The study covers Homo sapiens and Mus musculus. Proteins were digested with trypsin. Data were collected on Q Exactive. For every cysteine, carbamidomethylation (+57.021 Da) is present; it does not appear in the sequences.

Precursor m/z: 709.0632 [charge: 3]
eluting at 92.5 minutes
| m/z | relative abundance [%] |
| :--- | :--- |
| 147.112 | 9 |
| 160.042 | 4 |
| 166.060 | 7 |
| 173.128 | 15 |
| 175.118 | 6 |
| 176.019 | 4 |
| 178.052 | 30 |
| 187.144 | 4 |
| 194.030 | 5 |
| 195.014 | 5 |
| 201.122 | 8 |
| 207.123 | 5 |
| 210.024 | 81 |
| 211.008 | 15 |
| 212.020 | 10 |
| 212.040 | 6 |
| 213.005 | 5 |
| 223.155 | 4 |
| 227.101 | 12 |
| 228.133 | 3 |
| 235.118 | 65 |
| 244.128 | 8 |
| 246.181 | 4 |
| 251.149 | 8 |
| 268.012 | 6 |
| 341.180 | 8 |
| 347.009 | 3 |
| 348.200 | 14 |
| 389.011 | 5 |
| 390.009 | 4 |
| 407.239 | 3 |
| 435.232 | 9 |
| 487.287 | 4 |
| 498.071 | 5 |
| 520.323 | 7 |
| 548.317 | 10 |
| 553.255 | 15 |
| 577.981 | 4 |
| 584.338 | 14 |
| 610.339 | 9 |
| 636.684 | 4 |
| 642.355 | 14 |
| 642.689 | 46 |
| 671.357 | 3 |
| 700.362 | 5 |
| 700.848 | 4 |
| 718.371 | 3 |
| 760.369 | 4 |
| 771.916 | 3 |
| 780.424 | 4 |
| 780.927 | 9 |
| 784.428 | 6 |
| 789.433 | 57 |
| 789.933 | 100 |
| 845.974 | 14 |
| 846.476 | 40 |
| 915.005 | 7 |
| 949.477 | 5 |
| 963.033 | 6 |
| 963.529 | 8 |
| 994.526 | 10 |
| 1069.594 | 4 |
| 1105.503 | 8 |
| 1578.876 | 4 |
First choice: SLPHLPGTPRPTSSLPPGSVK (prob. 0.90)
Mods: none; Mass error: -0.6 ppm; Backbone bonds with an ion: 8 of 20; Source protein: Ensconsin (MAP7, Q14244); Position in protein: 335-355; Precursor neutral mass: 2124.168 Da
Fragment ions: 147.11 y1 | 246.18 y2 | 487.29 y5 | 584.34 y6 | 1069.59 y11 | 789.43 y16 2+ | 845.97 y17 2+ | 963.03 y19 2+ | 642.36 y19 3+ | 201.12 b2 | 435.23 b4 | 548.32 b5 | 780.42 y16-H2O 2+ | 780.93 y16-NH3 2+ | 173.13 a2 | 407.24 a4 | 520.32 a5 | 244.13 internal GSV | 341.18 internal PGSV | 348.20 internal LPH | 789.93 y16 2+ 13C | 963.53 y19 2+ 13C